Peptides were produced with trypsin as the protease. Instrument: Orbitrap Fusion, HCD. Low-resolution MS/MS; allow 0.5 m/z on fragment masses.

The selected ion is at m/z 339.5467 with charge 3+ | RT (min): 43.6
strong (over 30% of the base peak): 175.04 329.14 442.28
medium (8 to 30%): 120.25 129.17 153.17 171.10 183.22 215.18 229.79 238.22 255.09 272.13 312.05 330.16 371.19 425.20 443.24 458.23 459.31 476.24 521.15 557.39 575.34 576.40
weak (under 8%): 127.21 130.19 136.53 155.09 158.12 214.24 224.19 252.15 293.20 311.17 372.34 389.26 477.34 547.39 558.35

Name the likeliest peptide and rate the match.
KLFSVLGPR
Probability: 0.99

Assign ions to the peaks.
175.04 y1 +R, 272.13 y2 +P, 136.53 y2^2, 329.14 y3 +G, 442.28 y4 +L, 389.26 b3 +KLF, 476.24 b4 +S, 575.34 b5 +V, 158.12 y1-NH3, 255.09 y2-NH3, 311.17 y3-H2O, 425.20 y4-NH3, 224.19 b2-H2O, 371.19 b3-H2O, 458.23 b4-H2O, 229.79 b4-H2O^2, 214.24 a2, 443.24 y4+i, 459.31 b4-H2O+i, 477.34 b4+i

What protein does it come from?
Large ribosomal subunit protein bL17 (rplQ, A9W4R4), residues 78 to 86.

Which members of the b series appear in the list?
b3, b4 and b5.